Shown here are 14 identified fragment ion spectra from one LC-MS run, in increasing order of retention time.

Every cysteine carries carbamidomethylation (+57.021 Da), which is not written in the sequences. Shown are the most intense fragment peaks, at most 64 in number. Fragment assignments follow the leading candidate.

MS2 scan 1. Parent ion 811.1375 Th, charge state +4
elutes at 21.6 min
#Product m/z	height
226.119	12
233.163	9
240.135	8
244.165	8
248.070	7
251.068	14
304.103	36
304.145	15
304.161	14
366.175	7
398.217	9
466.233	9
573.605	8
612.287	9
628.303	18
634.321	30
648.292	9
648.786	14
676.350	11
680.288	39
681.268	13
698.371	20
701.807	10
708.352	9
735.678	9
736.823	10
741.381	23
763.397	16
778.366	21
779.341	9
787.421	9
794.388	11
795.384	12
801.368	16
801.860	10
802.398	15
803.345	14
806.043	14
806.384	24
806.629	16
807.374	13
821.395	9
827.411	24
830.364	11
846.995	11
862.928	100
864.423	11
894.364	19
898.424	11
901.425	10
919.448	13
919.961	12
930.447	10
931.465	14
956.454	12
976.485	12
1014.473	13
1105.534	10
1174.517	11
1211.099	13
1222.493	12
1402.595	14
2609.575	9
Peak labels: 304.161 (y2), 634.321 (y10²⁺), 698.371 (y11²⁺), 827.411 (y13²⁺), 862.928 (y14²⁺), 976.485 (y16²⁺), 708.352 (y18³⁺), 1105.534 (y19²⁺), 628.303 (b5), 741.381 (b6), 901.425 (b7), 1174.517 (b10), 1402.595 (b12), 701.807 (b12²⁺), 806.384 (parent-NH3⁴⁺), 806.629 (parent-NH3⁴⁺ M+1)
Best match: ERLDNICESGNNIAEEKPQNRPEIEER at M+2 - 0.98
Share of listed intensity explained: 37%

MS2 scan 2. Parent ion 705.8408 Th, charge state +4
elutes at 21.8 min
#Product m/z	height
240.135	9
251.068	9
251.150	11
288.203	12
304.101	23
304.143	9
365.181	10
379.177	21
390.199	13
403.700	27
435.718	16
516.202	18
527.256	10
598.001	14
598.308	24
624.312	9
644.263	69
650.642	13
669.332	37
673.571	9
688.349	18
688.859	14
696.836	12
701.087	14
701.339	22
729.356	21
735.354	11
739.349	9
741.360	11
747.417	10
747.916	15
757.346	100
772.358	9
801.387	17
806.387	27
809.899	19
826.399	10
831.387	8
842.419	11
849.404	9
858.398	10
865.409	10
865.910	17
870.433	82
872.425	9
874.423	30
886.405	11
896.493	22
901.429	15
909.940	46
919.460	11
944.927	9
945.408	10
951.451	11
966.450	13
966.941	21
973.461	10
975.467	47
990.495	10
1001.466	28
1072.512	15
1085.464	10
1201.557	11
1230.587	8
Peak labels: 390.199 (y3), 527.256 (y4), 669.332 (y6), 806.387 (y7), 403.700 (y7²⁺), 919.460 (y8), 990.495 (y9), 624.312 (y11²⁺), 688.349 (y12²⁺), 809.899 (y14²⁺), 874.423 (y15²⁺), 909.940 (y16²⁺), 975.467 (y17²⁺), 650.642 (y17³⁺), 516.202 (b4), 644.263 (b5), 757.346 (b6), 379.177 (b6²⁺), 870.433 (b7), 435.718 (b7²⁺), 1001.466 (b8), 1072.512 (b9), 1201.557 (b10), 741.360 (b19³⁺), 1230.587 (y11-NH3), 801.387 (y14-NH3²⁺), 865.409 (y15-H2O²⁺), 865.910 (y15-NH3²⁺), 901.429 (y16-NH3²⁺), 966.450 (y17-H2O²⁺), 966.941 (y17-NH3²⁺), 739.349 (b6-H2O), 729.356 (a6), 701.087 (parent-H2O⁴⁺), 701.339 (parent-NH3⁴⁺), 251.150 (internal LH)
Best match: ERDDQLLMAENEKQEALHAAHNEK at M+1 - 0.99
Share of listed intensity explained: 72%

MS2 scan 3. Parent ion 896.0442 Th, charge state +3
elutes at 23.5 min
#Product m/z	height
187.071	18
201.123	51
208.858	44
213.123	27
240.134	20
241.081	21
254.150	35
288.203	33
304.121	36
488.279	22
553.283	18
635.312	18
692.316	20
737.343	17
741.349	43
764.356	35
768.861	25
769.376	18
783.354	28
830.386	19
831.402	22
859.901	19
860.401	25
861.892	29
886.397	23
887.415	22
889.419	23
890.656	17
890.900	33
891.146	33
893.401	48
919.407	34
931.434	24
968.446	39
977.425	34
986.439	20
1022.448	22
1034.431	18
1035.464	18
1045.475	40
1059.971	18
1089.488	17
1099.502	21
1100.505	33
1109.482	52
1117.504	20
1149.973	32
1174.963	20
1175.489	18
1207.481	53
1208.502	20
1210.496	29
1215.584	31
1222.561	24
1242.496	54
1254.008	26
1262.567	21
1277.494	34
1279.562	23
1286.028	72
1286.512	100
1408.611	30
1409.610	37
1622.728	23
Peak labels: 288.203 (y2), 488.279 (y4), 635.312 (y5), 764.356 (y6), 893.401 (y7), 1022.448 (y8), 1109.482 (y9), 1222.561 (y10), 1279.562 (y11), 1408.611 (y12), 768.861 (y13²⁺), 861.892 (y15²⁺), 919.407 (y16²⁺), 1034.431 (y18²⁺), 1242.496 (y22²⁺), 1286.028 (y23²⁺), 201.123 (b2), 1045.475 (y9-CH4SO), 1215.584 (y11-CH4SO), 1262.567 (y11-NH3), 1210.496 (y22-CH4SO²⁺), 1254.008 (y23-CH4SO²⁺), 1277.494 (y23-NH3²⁺), 254.150 (b3-H2O), 1409.610 (y12 M+1)
Best match: ISADDDDDDGEKEGLSEEEM[Oxidation]AELR at M+2 - 0.99
Share of listed intensity explained: 44%

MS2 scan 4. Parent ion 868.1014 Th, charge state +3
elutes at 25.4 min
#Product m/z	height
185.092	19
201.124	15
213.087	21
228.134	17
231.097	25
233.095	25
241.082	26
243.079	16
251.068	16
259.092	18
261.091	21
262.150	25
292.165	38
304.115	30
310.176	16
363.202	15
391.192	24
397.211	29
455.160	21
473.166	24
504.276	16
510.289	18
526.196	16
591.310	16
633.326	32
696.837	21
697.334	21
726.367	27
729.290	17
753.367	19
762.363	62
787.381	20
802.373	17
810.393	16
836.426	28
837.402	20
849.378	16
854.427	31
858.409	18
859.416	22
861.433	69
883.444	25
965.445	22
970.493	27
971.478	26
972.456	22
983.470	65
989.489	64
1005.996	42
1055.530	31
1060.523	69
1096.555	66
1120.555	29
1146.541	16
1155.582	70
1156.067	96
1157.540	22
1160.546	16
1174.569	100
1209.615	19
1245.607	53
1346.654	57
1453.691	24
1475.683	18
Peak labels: 310.176 (y2), 397.211 (y3), 510.289 (y4), 726.367 (y6), 854.427 (y7), 983.470 (y8), 1096.555 (y9), 1209.615 (y10), 1453.691 (y12), 883.444 (y15²⁺), 970.493 (y17²⁺), 1005.996 (y18²⁺), 1055.530 (y19²⁺), 1155.582 (y21²⁺), 292.165 (b2), 363.202 (b3), 591.310 (b5), 836.426 (b8), 696.837 (b13²⁺), 753.367 (b14²⁺), 837.402 (y7-NH3), 965.445 (y8-H2O), 1245.607 (b12-H2O), 697.334 (b13²⁺ M+1)
Best match: YKAEVASSPSKDEIIEQSELSYK at M+1 - 0.99
Share of listed intensity explained: 38%

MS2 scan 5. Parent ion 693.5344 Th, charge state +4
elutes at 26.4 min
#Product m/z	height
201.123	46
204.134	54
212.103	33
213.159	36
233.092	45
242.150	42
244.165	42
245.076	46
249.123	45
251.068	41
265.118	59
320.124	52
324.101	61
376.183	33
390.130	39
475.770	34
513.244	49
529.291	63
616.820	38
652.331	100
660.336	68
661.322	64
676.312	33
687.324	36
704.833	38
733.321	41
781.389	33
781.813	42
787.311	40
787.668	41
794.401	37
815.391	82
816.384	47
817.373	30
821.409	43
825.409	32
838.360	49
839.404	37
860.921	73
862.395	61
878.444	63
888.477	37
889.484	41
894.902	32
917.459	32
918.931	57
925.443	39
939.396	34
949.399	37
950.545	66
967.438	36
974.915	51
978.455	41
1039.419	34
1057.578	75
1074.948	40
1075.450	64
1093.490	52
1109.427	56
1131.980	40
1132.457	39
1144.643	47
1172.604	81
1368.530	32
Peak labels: 204.134 (y2), 376.183 (y4), 513.244 (y5), 676.312 (y6), 733.321 (y7), 949.399 (y9), 1109.427 (y10), 1368.530 (y12), 838.360 (y15²⁺), 894.902 (y16²⁺), 974.915 (y17²⁺), 1039.419 (y18²⁺), 1074.948 (y19²⁺), 1131.980 (y20²⁺), 324.101 (b2), 781.813 (b13²⁺), 1075.450 (y19²⁺ M+1)
Best match: YCSPNAECILGHCVCSEGYHGDGK at M+1 - 0.95
Share of listed intensity explained: 25%

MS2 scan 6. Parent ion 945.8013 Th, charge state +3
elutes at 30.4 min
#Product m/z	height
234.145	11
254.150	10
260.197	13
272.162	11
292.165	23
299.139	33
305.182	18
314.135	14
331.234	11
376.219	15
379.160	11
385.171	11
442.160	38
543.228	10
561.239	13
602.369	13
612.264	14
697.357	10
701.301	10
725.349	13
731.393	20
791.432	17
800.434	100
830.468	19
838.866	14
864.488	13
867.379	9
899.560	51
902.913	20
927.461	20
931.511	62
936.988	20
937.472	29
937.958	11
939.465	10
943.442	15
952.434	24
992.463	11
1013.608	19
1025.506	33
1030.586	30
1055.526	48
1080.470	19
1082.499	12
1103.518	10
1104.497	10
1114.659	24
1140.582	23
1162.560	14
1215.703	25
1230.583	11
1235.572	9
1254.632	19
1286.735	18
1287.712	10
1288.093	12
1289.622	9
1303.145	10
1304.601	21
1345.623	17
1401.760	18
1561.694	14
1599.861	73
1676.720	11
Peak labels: 260.197 (y2), 331.234 (y3), 731.393 (y7), 830.468 (y8), 931.511 (y9), 1030.586 (y10), 1055.526 (y19²⁺), 1140.582 (y21²⁺), 1254.632 (y23²⁺), 442.160 (b3), 612.264 (b5), 725.349 (b6), 1230.583 (b10), 1345.623 (b11), 1561.694 (b13), 1676.720 (b14), 838.866 (b14²⁺), 902.913 (b15²⁺), 952.434 (b16²⁺), 1288.093 (b23²⁺), 943.442 (b16-H2O²⁺), 299.139 (a2), 697.357 (a6), 939.465 (parent-H2O³⁺)
Best match: YYDLGLPHRDDTDDKVTVEAAEAIK at M+1 - 0.99
Share of listed intensity explained: 39%

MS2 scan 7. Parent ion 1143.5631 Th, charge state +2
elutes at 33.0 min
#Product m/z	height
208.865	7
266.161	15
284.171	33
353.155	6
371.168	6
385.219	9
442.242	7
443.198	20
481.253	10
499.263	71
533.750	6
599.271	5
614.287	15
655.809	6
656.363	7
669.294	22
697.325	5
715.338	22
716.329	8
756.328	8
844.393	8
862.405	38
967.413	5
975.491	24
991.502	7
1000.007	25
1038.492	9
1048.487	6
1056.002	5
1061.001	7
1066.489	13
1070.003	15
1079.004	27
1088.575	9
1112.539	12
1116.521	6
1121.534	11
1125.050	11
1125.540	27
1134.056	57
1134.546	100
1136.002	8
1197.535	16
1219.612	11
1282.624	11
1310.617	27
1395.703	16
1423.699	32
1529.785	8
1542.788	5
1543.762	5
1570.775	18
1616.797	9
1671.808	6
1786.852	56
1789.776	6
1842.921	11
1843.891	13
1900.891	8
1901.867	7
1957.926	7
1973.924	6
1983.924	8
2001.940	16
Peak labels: 284.171 (y2), 385.219 (y3), 442.242 (y4), 499.263 (y5), 614.287 (y6), 715.338 (y7), 862.405 (y8), 975.491 (y9), 1088.575 (y10), 1219.612 (y11), 1529.785 (y14), 1616.797 (y15), 1842.921 (y17), 1000.007 (y18²⁺), 443.198 (b4), 669.294 (b6), 756.328 (b7), 967.413 (b9), 1066.489 (b10), 533.750 (b10²⁺), 1197.535 (b11), 599.271 (b11²⁺), 1310.617 (b12), 655.809 (b12²⁺), 1423.699 (b13), 1570.775 (b14), 1671.808 (b15), 1786.852 (b16), 1843.891 (b17), 1900.891 (b18), 2001.940 (b19), 1070.003 (b20²⁺), 266.161 (y2-H2O), 481.253 (y5-H2O), 697.325 (y7-H2O), 844.393 (y8-H2O), 991.502 (y18-NH3²⁺), 1048.487 (b10-H2O), 1983.924 (b19-H2O), 1061.001 (b20-H2O²⁺), 1038.492 (a10), 1282.624 (a12), 1395.703 (a13), 1134.056 (parent-H2O²⁺), 1134.546 (parent-NH3²⁺), 353.155 (internal GGTH)
Best match: NGDRPESPNVMIIFTDGGTHK at M+1 - 0.90
Share of listed intensity explained: 83%

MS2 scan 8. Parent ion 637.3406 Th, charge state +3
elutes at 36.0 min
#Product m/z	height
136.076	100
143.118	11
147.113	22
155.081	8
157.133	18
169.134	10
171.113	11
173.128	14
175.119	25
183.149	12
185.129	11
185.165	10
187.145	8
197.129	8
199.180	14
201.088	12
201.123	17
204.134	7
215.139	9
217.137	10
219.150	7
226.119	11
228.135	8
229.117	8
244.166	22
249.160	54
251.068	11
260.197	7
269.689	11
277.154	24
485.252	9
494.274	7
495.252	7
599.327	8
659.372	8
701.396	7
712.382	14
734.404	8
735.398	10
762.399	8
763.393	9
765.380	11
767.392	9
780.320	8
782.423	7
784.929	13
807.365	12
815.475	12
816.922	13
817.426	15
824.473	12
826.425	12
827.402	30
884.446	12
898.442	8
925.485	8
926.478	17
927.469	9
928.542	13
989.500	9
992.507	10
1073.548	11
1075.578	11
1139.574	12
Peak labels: 147.113 (y1), 260.197 (y2), 765.380 (y6), 992.507 (y8), 1139.574 (y9), 767.392 (y13²⁺), 816.922 (y14²⁺), 277.154 (b2), 1075.578 (y9-CH4SO), 784.929 (y14-CH4SO²⁺), 249.160 (a2), 485.252 (internal SLHF), 136.076 (imm. Y), 817.426 (y14²⁺ M+1)
Best match: LYVGSLHFNITEQM[Oxidation]IK at M+1 - 0.90
Share of listed intensity explained: 36%

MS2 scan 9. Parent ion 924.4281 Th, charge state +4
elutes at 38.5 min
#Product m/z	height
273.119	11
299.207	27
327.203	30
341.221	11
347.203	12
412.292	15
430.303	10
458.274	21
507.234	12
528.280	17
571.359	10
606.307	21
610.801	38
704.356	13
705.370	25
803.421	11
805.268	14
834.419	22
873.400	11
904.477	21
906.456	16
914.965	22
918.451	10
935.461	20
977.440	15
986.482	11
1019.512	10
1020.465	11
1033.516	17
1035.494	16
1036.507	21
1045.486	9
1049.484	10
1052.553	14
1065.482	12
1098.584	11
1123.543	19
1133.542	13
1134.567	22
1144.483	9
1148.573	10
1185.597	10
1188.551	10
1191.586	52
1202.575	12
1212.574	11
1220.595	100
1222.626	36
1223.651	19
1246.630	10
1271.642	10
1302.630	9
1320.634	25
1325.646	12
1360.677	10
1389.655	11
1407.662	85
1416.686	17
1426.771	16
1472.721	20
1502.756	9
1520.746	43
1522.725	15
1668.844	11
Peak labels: 347.203 (y3), 507.234 (y4), 606.307 (y5), 705.370 (y6), 834.419 (y7), 935.461 (y8), 1036.507 (y9), 1123.543 (y10), 1220.595 (y11), 610.801 (y11²⁺), 1065.482 (b20²⁺), 1202.575 (y11-H2O), 1302.630 (y12-NH3)
Best match: ATDDSGEEPEIICSRPSGDLFPVPSTTEVVCTAR at M+2 - 0.90
Share of listed intensity explained: 27%

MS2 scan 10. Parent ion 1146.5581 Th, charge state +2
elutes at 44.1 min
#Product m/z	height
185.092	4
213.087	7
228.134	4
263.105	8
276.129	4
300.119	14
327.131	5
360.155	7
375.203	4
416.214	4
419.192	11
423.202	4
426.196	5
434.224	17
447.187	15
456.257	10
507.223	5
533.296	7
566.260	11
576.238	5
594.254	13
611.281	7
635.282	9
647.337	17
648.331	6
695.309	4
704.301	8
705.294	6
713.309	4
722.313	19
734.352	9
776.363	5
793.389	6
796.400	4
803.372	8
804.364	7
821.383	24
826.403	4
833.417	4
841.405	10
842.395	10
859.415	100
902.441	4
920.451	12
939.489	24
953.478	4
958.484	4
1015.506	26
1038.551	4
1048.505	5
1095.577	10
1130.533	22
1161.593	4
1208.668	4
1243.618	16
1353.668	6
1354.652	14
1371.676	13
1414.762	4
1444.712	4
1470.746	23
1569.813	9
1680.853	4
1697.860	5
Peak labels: 434.224 (y4), 533.296 (y5), 647.337 (y6), 859.415 (y8), 958.484 (y9), 1015.506 (y10), 1130.533 (y11), 1243.618 (y12), 1371.676 (y13), 1470.746 (y14), 1569.813 (y15), 1697.860 (y16), 185.092 (b2), 300.119 (b3), 447.187 (b4), 594.254 (b5), 722.313 (b6), 821.383 (b7), 920.451 (b8), 1048.505 (b9), 1161.593 (b10), 416.214 (y4-H2O), 841.405 (y8-H2O), 842.395 (y8-NH3), 1353.668 (y13-H2O), 1354.652 (y13-NH3), 1680.853 (y16-NH3), 704.301 (b6-H2O), 705.294 (b6-NH3), 803.372 (b7-H2O), 804.364 (b7-NH3), 902.441 (b8-H2O), 419.192 (a4), 566.260 (a5), 793.389 (a7), 213.087 (internal PD), 228.134 (internal QV), 263.105 (internal DF), 327.131 (internal PDN), 360.155 (internal PDF), 375.203 (internal FQV), 423.202 (internal FFQ), 426.196 (internal VPDN), 507.223 (internal PDFF), 635.282 (internal PDFFQ), 734.352 (internal PDFFQV)
Best match: SPDFFQVVQLDGVPDNVGTEK at M+1 - 0.99
Share of listed intensity explained: 83%

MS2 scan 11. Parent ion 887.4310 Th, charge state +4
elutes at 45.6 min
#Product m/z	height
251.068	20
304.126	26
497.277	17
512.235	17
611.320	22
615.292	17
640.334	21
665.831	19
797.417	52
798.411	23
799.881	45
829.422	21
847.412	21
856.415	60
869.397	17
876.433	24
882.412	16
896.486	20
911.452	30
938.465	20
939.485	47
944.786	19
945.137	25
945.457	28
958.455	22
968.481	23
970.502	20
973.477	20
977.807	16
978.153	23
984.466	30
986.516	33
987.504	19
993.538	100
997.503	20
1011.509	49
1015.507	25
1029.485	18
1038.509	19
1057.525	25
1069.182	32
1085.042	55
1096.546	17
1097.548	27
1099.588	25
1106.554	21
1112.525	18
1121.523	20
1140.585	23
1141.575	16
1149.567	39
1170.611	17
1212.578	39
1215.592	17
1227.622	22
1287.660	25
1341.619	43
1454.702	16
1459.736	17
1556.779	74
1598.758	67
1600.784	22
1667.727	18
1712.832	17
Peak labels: 512.235 (y4), 640.334 (y5), 856.415 (y7), 984.466 (y8), 1097.548 (y9), 1212.578 (y10), 1341.619 (y11), 1454.702 (y12), 1598.758 (y14), 799.881 (y14²⁺), 973.477 (y17²⁺), 944.786 (y24³⁺), 977.807 (y25³⁺), 1015.507 (y26³⁺), 615.292 (b6), 1227.622 (b11), 1600.784 (b14), 847.412 (y15-H2O²⁺), 1029.485 (y18-NH3²⁺)
Best match: GGVQCLVLDREPFEAYIGSLEDLQTDKYSDK at M+1 - 0.90
Share of listed intensity explained: 31%

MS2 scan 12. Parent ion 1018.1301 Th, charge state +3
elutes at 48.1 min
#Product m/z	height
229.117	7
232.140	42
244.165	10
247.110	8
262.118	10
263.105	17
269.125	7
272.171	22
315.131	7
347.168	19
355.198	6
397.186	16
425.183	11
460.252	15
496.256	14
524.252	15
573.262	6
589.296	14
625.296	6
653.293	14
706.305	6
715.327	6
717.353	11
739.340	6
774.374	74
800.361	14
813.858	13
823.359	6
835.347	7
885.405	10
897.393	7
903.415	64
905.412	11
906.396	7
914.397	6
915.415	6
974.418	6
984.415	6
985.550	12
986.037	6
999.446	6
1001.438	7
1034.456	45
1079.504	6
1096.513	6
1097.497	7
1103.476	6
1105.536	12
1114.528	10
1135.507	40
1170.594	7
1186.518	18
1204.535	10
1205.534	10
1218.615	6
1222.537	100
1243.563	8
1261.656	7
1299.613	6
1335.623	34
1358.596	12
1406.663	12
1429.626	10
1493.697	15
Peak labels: 232.140 (y2), 347.168 (y3), 460.252 (y4), 589.296 (y5), 717.353 (y6), 774.374 (y7), 903.415 (y8), 1034.456 (y9), 1135.507 (y10), 1222.537 (y11), 1335.623 (y12), 1406.663 (y13), 1493.697 (y14), 262.118 (b3), 425.183 (b4), 524.252 (b5), 653.293 (b6), 800.361 (b7), 914.397 (b8), 1001.438 (b9), 1114.528 (b10), 1243.563 (b11), 1358.596 (b12), 1429.626 (b13), 885.405 (y8-H2O), 1204.535 (y11-H2O), 984.415 (b9-NH3), 1096.513 (b10-H2O), 1097.497 (b10-NH3), 397.186 (a4), 496.256 (a5), 625.296 (a6), 229.117 (internal VE), 315.131 (internal DAQ), 1205.534 (y11-H2O M+1)
Best match: GFGYVEFNSIEDAQSAISTMEGQELDGR at M+2 - 0.90 or GFGYVEFNSIEDAQ[Deamidated]SAISTMEGQELDGR at M+1 - 0.05
Either deamidation, or the instrument picked a heavier isotope.
Share of listed intensity explained: 74%

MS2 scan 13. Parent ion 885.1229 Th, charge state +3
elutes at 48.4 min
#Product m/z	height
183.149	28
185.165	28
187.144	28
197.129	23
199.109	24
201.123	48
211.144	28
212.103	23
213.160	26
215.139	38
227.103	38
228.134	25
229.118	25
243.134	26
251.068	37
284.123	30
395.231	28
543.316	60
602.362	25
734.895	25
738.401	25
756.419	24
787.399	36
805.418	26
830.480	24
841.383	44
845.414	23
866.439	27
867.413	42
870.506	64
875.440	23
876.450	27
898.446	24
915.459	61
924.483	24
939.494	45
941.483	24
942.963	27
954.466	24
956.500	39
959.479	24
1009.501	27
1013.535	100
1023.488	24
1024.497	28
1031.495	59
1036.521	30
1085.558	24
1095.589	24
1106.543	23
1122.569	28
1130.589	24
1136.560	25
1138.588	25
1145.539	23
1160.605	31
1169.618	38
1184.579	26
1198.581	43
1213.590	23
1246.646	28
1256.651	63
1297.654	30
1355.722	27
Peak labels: 395.231 (y3), 756.419 (y6), 956.500 (y8), 1013.535 (y9), 1169.618 (y11), 1256.651 (y12), 1355.722 (y13), 1095.589 (y22²⁺), 787.399 (b8), 915.459 (b9), 1198.581 (b12), 1297.654 (b13), 939.494 (y8-NH3), 924.483 (y18-H2O²⁺), 898.446 (b9-NH3), 212.103 (internal GPG), 228.134 (internal VGA), 284.123 (internal EGP)
Best match: VYAEGPGLQPEGVVSGVGAEFTIFTK at M+1 - 0.90
Share of listed intensity explained: 33%

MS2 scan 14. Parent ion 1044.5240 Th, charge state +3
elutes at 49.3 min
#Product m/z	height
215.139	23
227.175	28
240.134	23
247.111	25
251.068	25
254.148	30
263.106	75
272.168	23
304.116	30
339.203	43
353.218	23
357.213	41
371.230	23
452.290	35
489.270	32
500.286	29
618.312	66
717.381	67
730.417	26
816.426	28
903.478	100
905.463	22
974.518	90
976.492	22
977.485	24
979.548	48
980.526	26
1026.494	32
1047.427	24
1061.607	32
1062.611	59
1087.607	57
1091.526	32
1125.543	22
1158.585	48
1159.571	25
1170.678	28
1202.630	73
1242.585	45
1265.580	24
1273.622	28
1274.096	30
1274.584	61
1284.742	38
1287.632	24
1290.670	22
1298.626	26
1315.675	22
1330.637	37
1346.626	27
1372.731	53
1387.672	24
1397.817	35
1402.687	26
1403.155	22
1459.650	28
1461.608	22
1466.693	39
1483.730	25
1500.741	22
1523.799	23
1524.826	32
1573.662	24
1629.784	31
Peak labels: 489.270 (y4), 618.312 (y5), 717.381 (y6), 903.478 (y8), 974.518 (y9), 1087.607 (y10), 1202.630 (y11), 1372.731 (y13), 1274.096 (y23²⁺), 1330.637 (y24²⁺), 357.213 (b4), 1500.741 (b14), 1629.784 (b15), 1265.580 (y23-NH3²⁺), 339.203 (b4-H2O), 452.290 (b5-H2O), 1159.571 (b11-H2O), 1483.730 (b28-NH3²⁺), 371.230 (internal VGTI)
Best match: VVGTILGENFM[Oxidation]HDAEQGLDLASVVENEVK at M+2 - 0.85
Share of listed intensity explained: 39%

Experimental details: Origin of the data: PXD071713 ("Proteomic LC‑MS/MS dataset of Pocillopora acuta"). The sample comes from Pocillopora acuta. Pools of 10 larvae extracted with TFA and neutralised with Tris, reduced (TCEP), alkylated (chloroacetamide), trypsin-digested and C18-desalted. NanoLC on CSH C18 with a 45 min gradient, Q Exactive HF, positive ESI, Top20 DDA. Sample conditions: material: whole larvae (pool of 10); time: planula larva. Proteins were proteolysed with trypsin. Mass spectrometer: Q Exactive HF. Fragmentation method: HCD.